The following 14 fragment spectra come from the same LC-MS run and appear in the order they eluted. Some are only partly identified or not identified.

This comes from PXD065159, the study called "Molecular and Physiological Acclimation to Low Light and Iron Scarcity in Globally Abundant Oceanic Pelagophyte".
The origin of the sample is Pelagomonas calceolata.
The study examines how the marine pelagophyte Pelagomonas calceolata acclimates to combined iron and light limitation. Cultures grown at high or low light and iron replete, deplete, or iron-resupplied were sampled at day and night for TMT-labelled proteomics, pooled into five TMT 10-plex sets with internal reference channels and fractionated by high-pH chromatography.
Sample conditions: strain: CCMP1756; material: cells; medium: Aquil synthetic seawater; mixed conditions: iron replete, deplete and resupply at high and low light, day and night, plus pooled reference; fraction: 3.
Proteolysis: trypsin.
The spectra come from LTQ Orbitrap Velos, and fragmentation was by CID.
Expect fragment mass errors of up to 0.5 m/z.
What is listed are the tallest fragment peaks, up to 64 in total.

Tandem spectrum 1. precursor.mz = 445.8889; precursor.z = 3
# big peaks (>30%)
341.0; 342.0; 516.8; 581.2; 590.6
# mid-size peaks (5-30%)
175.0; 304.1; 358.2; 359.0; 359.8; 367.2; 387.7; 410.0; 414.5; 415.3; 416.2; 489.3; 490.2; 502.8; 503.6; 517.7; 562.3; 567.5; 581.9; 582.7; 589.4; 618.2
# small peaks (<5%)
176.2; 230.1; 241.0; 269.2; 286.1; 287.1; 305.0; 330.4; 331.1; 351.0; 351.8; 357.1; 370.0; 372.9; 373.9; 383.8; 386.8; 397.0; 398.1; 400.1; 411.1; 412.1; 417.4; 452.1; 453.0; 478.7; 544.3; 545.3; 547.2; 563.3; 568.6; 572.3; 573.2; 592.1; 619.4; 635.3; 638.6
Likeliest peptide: (tmt)-QMEREEER (confidence 90%)
PTMs: a TMT 6/10/11-plex tag on the N-terminus | Precursor error: -0.2 ppm | Intensity explained: 33% | Measured neutral mass: 1334.645 Da
Peak assignments:
y1: 175.0
y2: 304.1
b1: 358.2
y5++: 359.8
b4++: 387.7
y6-H2O++ or y3-H2O: 415.3
b2: 489.3
b6++: 516.8
y4: 562.3
y4 isotope: 563.3
b7++: 581.2
b3: 618.2
b3 isotope: 619.4

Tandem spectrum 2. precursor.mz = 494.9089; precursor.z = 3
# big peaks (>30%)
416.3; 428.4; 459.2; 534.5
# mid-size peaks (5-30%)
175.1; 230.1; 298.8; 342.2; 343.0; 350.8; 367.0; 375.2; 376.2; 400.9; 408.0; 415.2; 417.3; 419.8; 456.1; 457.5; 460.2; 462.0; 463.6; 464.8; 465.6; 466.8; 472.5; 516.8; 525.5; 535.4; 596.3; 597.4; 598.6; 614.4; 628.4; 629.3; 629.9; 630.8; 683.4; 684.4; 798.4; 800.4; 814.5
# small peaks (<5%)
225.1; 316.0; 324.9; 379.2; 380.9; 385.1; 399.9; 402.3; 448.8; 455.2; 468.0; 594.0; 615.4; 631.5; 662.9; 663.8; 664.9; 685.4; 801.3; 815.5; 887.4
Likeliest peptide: (tmt)-ADPN(deam)GDSHGNIR (confidence 98%)
PTMs: a TMT 6/10/11-plex tag on the N-terminus and deamidation on N4 | Precursor error: -0.9 ppm | Intensity explained: 60% | Measured neutral mass: 1481.705 Da
Peak assignments:
y1: 175.1
y5++: 298.8
y6++: 342.2
y7++: 399.9
b6++: 400.9
y3: 402.3
b2: 416.3
b2 isotope: 417.3
y8++: 428.4
y4: 459.2
y4 isotope: 460.2
y10-H2O++: 525.5
y10++: 534.5
y5: 596.3
b4: 628.4
b4 isotope: 629.3
y6: 683.4
y7: 798.4
b6: 800.4
b6 isotope: 801.3
b7: 887.4

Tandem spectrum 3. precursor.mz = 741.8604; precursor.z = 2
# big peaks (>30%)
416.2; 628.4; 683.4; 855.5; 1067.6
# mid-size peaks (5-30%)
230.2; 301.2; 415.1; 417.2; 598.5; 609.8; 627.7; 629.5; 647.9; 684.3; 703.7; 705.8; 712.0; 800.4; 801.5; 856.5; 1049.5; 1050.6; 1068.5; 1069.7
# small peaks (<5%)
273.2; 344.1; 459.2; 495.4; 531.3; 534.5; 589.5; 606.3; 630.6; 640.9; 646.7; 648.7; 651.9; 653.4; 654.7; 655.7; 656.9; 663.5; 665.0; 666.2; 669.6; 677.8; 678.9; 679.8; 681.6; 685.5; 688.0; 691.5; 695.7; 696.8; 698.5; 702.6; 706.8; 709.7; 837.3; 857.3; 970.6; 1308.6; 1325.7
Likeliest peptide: (tmt)-ADPN(deam)GDSHGNIR (confidence 99%)
PTMs: a TMT 6/10/11-plex tag on the N-terminus and deamidation on N4 | Precursor error: +0.0 ppm | Intensity explained: 72% | Measured neutral mass: 1481.706 Da
Peak assignments:
a1: 273.2
b1: 301.2
b2: 416.2
b2 isotope: 417.2
y4: 459.2
b3-H2O: 495.4
b4: 628.4
b4 isotope: 629.5
y6: 683.4
y6 isotope: 684.3
b6: 800.4
b6 isotope: 801.5
y8: 855.5
y8 isotope: 856.5
y9: 970.6
y10-H2O: 1049.5
y10-H2O isotope: 1050.6
y10: 1067.6
y10 isotope: 1068.5
b11: 1308.6

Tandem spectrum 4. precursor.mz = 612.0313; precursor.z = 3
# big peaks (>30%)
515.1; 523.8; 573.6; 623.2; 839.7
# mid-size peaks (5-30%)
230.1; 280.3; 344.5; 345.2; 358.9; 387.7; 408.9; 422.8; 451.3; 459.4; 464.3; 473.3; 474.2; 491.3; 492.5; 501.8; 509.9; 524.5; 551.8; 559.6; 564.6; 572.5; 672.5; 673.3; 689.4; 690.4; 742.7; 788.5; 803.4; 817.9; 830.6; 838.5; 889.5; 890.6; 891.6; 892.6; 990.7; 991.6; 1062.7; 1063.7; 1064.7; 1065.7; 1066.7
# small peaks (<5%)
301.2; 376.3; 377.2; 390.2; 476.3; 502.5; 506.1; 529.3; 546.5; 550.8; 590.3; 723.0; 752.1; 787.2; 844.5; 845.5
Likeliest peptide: (tmt)-K(tmt)EGATTVVVTGASR (confidence 99%)
PTMs: a TMT 6/10/11-plex tag on the N-terminus and a TMT 6/10/11-plex tag on K1 | Precursor error: -0.3 ppm | Intensity explained: 53% | Protein: 3-oxoacyl-[acyl-carrier-protein] reductase (PECAL_4P16730, A0A8J2WZY6) | Location: 34-47 | Measured neutral mass: 1833.072 Da | Termini: one end was not made by the enzyme
Peak assignments:
y7++: 345.2
b2++: 358.9
b3++: 387.7
y4: 390.2
b4++: 422.8
y5-H2O or b5++: 473.3
y5: 491.3
b6-H2O++: 515.1
b6++: 523.8
a1 or y12++: 559.6
b7-H2O++: 564.6
b7++: 573.6
y6: 590.3
b8++: 623.2
b9++: 672.5
y7: 689.4
y7 isotope: 690.4
b10++: 723.0
b12++: 787.2
y8: 788.5
b13++: 830.6
b4: 844.5
y9: 889.5
y10: 990.7

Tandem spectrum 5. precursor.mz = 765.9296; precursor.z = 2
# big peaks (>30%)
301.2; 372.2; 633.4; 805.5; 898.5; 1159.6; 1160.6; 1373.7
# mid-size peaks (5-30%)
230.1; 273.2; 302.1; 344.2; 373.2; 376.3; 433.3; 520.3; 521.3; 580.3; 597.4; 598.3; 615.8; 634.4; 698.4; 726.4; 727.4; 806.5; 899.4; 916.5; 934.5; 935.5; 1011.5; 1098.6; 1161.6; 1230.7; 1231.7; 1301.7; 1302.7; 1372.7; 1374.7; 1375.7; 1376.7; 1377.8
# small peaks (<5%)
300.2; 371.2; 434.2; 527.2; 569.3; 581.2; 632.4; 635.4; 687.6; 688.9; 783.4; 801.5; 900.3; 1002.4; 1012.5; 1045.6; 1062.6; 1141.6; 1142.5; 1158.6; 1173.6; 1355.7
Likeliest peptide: (tmt)-AAPQEGDLSGK(tmt) (confidence 99%)
PTMs: a TMT 6/10/11-plex tag on the N-terminus and a TMT 6/10/11-plex tag on K11 | Precursor error: -0.6 ppm | Intensity explained: 78% | Protein: Enoyl-[acyl-carrier-protein] reductase (NADH) (PECAL_2P14450, A0A8J2SJX8) | Location: 29-39 | Measured neutral mass: 1529.845 Da | Termini: one end was not made by the enzyme
Peak assignments:
a1: 273.2
b1: 301.2
a2: 344.2
b2: 372.2
b2 isotope: 373.2
y1: 376.3
y2: 433.3
y2 isotope: 434.2
y3: 520.3
y3 isotope: 521.3
a4: 569.3
b4-NH3 or y9++: 580.3
b4: 597.4
y10++: 615.8
y4: 633.4
y4 isotope: 634.4
a5: 698.4
b5: 726.4
b5 isotope: 727.4
b6: 783.4
y6: 805.5
y6 isotope: 806.5
b7: 898.5
b7 isotope: 899.4
y7-H2O: 916.5
y7: 934.5
y7 isotope: 935.5
b8: 1011.5
b8 isotope: 1012.5
y8-NH3: 1045.6
y8: 1062.6
b9: 1098.6
y9-H2O: 1141.6
y9: 1159.6
y9 isotope: 1160.6
y10: 1230.7
y10 isotope: 1231.7

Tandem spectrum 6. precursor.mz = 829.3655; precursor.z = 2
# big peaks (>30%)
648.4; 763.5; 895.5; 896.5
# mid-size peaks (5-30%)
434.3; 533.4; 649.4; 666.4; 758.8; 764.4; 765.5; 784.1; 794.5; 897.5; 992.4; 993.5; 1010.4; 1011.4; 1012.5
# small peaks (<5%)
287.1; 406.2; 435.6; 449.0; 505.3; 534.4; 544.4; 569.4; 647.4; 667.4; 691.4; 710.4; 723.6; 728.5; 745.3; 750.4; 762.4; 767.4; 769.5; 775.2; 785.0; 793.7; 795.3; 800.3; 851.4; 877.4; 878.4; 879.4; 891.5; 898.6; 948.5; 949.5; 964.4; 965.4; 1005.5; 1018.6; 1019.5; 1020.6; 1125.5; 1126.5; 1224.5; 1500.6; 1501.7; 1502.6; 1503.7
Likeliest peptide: (tmt)-GFVDN(deam)GAGGTGC(cam)C(cam)R (confidence 99%)
PTMs: a TMT 6/10/11-plex tag on the N-terminus, deamidation on N5, carbamidomethylation on C12 and carbamidomethylation on C13 | Precursor error: -1.4 ppm | Intensity explained: 75% | Measured neutral mass: 1656.716 Da
Peak assignments:
b1: 287.1
a2: 406.2
b2: 434.3
a3: 505.3
b3: 533.4
b3 isotope: 534.4
b4: 648.4
b4 isotope: 649.4
y6: 710.4
b5-H2O: 745.3
b5: 763.5
b5 isotope: 764.4
y7: 767.4
y9-H2O: 877.4
y9-NH3: 878.4
y9-NH3 isotope: 879.4
b7: 891.5
y9: 895.5
y9 isotope: 896.5
b8: 948.5
b8 isotope: 949.5
y10-H2O: 992.4
b9: 1005.5
y10: 1010.4
y10 isotope: 1011.4
y11: 1125.5
y11 isotope: 1126.5

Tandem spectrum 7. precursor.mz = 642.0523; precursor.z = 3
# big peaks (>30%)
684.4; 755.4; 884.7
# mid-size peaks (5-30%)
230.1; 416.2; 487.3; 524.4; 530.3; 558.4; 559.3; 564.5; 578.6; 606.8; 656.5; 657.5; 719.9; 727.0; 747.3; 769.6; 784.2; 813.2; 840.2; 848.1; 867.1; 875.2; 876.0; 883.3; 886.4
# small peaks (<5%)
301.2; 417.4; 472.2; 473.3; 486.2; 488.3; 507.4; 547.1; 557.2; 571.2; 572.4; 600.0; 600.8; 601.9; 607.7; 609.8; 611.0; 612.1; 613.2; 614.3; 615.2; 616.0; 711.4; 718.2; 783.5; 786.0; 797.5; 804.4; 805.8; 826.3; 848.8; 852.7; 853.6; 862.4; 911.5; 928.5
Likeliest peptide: (tmt)-ADAAPAANK(tmt)PSLIAR (confidence 99%)
PTMs: a TMT 6/10/11-plex tag on the N-terminus and a TMT 6/10/11-plex tag on K9 | Precursor error: +2.2 ppm | Intensity explained: 42% | Protein: Uncharacterized protein (PECAL_3P14800, A0A8J2X2D8) | Location: 44-58 | Measured neutral mass: 1923.135 Da | Termini: one end was not made by the enzyme
Peak assignments:
b1: 301.2
b2: 416.2
b2 isotope: 417.4
b3: 487.3
b3 isotope: 488.3
y7++: 507.4
b4: 558.4
y8++: 564.5
y9++: 600.0
y6: 656.5
y6 isotope: 657.5
y11++: 684.4
y12++: 719.9
b11++: 727.0
y13++: 755.4
b12++: 783.5
b7: 797.5
b13++: 840.2
b14++: 876.0
b8: 911.5

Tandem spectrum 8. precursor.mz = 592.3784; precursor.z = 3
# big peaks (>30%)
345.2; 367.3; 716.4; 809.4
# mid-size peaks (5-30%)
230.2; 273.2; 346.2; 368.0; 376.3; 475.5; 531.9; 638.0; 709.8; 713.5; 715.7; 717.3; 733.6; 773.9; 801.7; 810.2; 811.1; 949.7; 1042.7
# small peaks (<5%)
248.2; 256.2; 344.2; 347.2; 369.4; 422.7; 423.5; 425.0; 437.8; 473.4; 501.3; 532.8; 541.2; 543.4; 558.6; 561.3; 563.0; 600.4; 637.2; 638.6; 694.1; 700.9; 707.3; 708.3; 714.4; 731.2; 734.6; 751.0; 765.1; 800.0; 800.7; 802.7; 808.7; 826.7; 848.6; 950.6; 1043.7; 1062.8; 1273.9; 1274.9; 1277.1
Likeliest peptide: (tmt)-N(deam)GVVLITDK(tmt)K(tmt) (confidence 90%)
PTMs: a TMT 6/10/11-plex tag on the N-terminus, deamidation on N1, a TMT 6/10/11-plex tag on K9 and a TMT 6/10/11-plex tag on K10 | Precursor error: -2.2 ppm | Intensity explained: 52% | Protein: Proteasome alpha-type subunits domain-containing protein (PECAL_3P12250, A0A8J2SQ24) | Location: 43-52 | Measured neutral mass: 1774.113 Da
Peak assignments:
b1: 345.2
y2++: 367.3
y1: 376.3
a3: 473.4
y4++: 475.5
b3: 501.3
y5++: 531.9
b4: 600.4
y7++: 638.0
b5: 713.5
b5 isotope: 714.4
y9++: 716.4
y2: 733.6
y2 isotope: 734.6
y3: 848.6
y4: 949.7
y4 isotope: 950.6
b8: 1042.7
b8 isotope: 1043.7
y5: 1062.8

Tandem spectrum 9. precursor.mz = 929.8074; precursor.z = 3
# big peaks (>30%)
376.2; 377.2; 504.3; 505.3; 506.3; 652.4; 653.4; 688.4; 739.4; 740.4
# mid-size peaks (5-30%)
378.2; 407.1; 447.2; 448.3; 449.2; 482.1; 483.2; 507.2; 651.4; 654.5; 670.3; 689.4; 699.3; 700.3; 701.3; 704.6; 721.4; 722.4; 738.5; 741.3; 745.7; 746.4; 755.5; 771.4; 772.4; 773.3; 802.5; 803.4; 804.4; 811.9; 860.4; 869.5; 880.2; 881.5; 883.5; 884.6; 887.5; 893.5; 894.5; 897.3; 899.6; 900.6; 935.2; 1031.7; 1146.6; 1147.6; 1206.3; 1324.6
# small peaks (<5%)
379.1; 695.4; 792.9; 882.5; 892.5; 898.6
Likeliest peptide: (tmt)-LYGIDESDTTTTLDLDDPNTK(tmt) at M+2 (confidence 90%)
PTMs: a TMT 6/10/11-plex tag on the N-terminus and a TMT 6/10/11-plex tag on K21 | Intensity explained: 20% | Measured neutral mass: 2786.400 Da (M+2 peak)
Peak assignments:
y1: 376.2
b7++: 504.3
y4-H2O: 670.3
y4: 688.4
y4 isotope: 689.4
b11-H2O++: 704.6
y11-H2O++: 722.4
y5: 803.4
a6: 892.5
y7: 1031.7
y8: 1146.6
y8 isotope: 1147.6
b10: 1324.6

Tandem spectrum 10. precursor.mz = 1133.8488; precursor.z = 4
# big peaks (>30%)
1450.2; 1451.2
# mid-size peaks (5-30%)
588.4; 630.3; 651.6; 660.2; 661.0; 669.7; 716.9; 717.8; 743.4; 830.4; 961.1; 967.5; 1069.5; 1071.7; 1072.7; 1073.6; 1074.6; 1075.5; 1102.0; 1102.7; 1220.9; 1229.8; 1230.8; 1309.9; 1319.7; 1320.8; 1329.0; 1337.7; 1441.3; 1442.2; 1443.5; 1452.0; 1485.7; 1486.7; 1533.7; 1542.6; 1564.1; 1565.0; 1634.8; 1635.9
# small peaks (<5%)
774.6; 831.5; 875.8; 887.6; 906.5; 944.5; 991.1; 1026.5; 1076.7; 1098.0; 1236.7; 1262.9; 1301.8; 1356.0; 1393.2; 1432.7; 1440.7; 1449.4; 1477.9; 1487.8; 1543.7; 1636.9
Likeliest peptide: (tmt)-EGVDLSGGEYTLLAPANSAFDK(tmt)HN(deam)NEVGTPITADVLK(tmt) at M+1 (confidence 35%); (tmt)-EGVDLSGGEYTLLAPANSAFDK(tmt)HNN(deam)EVGTPITADVLK(tmt) at M+1 (confidence 35%); (tmt)-EGVDLSGGEYTLLAPAN(deam)SAFDK(tmt)HNNEVGTPITADVLK(tmt) at M+1 (confidence 20%)
Measured neutral mass: 4531.366 Da (M+1 peak)
Peak assignments under the best match:
y3: 588.4
b4: 630.3
b5: 743.4
y5: 774.6
b6: 830.4
b6 isotope: 831.5
b7: 887.6
b8: 944.5
b9: 1073.6
b9 isotope: 1074.6
b20-H2O++: 1102.7
b10: 1236.7
b11-H2O: 1319.7
b11-H2O isotope: 1320.8
b11: 1337.7
b12-H2O: 1432.7
y23++: 1449.4
b14: 1634.8
b14 isotope: 1635.9

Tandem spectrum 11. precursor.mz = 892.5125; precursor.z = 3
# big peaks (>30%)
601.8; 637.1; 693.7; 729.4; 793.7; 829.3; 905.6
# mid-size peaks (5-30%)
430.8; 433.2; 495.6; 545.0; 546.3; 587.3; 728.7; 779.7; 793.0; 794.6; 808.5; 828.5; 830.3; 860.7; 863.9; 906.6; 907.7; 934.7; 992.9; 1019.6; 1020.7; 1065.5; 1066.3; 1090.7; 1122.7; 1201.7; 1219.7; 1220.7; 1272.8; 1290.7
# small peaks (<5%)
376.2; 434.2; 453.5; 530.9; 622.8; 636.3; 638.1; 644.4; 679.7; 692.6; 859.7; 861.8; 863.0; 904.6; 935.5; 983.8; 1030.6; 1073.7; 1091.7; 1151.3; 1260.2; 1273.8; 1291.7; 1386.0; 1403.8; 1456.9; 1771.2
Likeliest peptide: (tmt)-ASK(tmt)DEVIALAEANPDFLGK(tmt) (confidence 99%)
PTMs: a TMT 6/10/11-plex tag on the N-terminus, a TMT 6/10/11-plex tag on K3 and a TMT 6/10/11-plex tag on K19 | Precursor error: +0.2 ppm | Intensity explained: 76% | Protein: Uncharacterized protein (PECAL_3P08260, A0A8J2SDU7) | Location: 69-87 | Measured neutral mass: 2674.516 Da | Termini: one end was not made by the enzyme
Peak assignments:
y1: 376.2
b4++: 430.8
y2: 433.2
y2 isotope: 434.2
y6++: 453.5
b5++: 495.6
b6++: 545.0
y3: 546.3
b8++: 637.1
b9++: 693.7
b10++: 729.4
b11++: 793.7
y5: 808.5
b12++: 829.3
b4: 860.7
b4 isotope: 861.8
y6: 905.6
y6 isotope: 906.6
b14++: 934.7
y7: 1019.6
y7 isotope: 1020.7
y8-NH3: 1073.7
y8: 1090.7
y8 isotope: 1091.7
b7: 1201.7
y9: 1219.7
y9 isotope: 1220.7
b8: 1272.8
b8 isotope: 1273.8
y10: 1290.7
y10 isotope: 1291.7
b9: 1386.0
y11: 1403.8
b10: 1456.9

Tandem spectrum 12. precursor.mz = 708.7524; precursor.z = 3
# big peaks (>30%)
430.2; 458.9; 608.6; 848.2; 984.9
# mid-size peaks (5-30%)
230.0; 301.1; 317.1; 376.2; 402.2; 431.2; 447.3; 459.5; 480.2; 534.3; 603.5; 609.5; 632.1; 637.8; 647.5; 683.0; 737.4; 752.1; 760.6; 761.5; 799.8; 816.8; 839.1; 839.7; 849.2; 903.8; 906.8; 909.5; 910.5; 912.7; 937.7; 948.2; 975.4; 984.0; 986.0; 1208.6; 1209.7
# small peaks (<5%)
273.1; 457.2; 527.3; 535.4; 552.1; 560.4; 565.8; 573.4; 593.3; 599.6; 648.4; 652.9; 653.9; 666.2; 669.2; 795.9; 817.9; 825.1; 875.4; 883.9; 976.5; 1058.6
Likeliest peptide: (tmt)-AEPPIGDLADRLLSAK(tmt) (confidence 99%)
PTMs: a TMT 6/10/11-plex tag on the N-terminus and a TMT 6/10/11-plex tag on K16 | Precursor error: -0.1 ppm | Intensity explained: 60% | Protein: Cyanate lyase C-terminal domain-containing protein (PCAL00307_LOCUS7140, A0A7S3ZS37) | Location: 31-46 | Measured neutral mass: 2123.235 Da | Termini: one end was not made by the enzyme
Peak assignments:
a1: 273.1
b1: 301.1
y1: 376.2
a2: 402.2
b2: 430.2
b2 isotope: 431.2
y2: 447.3
y6++: 458.9
b3: 527.3
y3: 534.3
y3 isotope: 535.4
y9++: 608.6
y4: 647.5
y4 isotope: 648.4
b11++: 683.0
b5: 737.4
y5: 760.6
y5 isotope: 761.5
b13++: 795.9
y13++: 799.8
y14++: 848.2
b7: 909.5
b7 isotope: 910.5
y15++: 912.7
b10: 1208.6
b10 isotope: 1209.7

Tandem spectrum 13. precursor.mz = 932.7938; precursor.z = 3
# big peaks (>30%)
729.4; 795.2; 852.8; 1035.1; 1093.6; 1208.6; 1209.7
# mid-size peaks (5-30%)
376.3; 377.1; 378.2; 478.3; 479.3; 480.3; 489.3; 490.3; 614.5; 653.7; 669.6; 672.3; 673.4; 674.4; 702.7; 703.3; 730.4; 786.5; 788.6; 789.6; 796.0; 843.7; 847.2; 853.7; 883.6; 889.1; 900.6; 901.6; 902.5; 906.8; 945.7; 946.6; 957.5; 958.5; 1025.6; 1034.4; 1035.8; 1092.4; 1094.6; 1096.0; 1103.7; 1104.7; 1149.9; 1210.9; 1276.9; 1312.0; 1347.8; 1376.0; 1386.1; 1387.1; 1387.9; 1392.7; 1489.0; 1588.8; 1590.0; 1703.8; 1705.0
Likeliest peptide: (tmt)-DIGVDPGPIDPSGPFWEDQEGLAR (confidence 90%)
PTMs: a TMT 6/10/11-plex tag on the N-terminus | Precursor error: -0.3 ppm | Intensity explained: 53% | Measured neutral mass: 2795.360 Da | Termini: one end was not made by the enzyme
Peak assignments:
b4: 614.5
y6: 673.4
y12++: 702.7
b5: 729.4
b5 isotope: 730.4
y14++: 795.2
y15++: 852.8
y17++: 957.5
y19-H2O++: 1025.6
y19++: 1034.4
y20++: 1092.4
b9: 1093.6
b9 isotope: 1094.6
b10: 1208.6
b10 isotope: 1209.7
y11: 1347.8
b12: 1392.7
y14: 1588.8
y14 isotope: 1590.0
y15: 1703.8

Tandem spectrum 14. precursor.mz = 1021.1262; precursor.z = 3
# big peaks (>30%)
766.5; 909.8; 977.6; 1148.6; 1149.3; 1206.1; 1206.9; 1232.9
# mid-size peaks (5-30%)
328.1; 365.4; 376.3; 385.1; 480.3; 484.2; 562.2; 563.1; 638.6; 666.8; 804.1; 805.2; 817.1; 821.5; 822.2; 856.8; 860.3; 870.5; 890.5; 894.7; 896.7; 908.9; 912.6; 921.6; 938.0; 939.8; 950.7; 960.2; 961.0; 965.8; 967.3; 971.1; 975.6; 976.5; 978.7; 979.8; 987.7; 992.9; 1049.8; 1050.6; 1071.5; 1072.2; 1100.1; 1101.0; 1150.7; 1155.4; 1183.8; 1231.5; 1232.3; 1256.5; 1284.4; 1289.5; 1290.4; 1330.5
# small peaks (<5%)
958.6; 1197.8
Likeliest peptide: (tmt)-SFFSDDSDDESDAETIVSEASLPPDR at M+1 (confidence 30%); (tmt)-N(deam)TRMQADEEIIEMMNGC(cam)IC(cam)C(cam)TVR (confidence 10%)
Measured neutral mass: 3060.357 Da (M+1 peak)
Peak assignments under the best match:
y4: 484.2
y17++: 908.9
y18++: 965.8
y11: 1183.8
b21++: 1232.9
b22++: 1289.5